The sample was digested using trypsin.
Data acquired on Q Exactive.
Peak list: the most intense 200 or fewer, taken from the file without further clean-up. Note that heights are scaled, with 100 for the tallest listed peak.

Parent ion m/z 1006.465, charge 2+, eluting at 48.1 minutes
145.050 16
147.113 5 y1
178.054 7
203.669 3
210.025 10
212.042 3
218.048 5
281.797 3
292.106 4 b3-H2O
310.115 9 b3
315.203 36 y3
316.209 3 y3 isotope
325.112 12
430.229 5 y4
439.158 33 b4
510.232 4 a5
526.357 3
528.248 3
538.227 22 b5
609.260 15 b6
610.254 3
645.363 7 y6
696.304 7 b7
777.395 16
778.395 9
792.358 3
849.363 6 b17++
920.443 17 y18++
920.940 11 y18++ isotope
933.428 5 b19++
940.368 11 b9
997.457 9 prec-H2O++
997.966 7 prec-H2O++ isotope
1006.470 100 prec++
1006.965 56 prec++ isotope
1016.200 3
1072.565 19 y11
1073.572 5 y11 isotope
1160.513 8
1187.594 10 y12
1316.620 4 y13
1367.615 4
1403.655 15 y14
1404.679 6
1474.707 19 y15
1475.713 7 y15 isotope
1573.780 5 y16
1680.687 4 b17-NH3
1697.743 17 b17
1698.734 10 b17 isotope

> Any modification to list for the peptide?
Negative.

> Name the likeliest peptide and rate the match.
GDHEVASEDGPSSVSKDPAK (secure, 99%)

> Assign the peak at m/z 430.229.
The peak at m/z 430.229 is assigned to y4, which represents the last 4 residues (DPAK), charge 1+.

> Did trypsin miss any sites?
1, on the C-terminal side of K16.

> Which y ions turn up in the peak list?
y1, y3, y4, y6, y11, y12, y13, y14, y15, y16 and y18.

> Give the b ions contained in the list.
b3, b4, b5, b6, b7, b9, b17 and b19.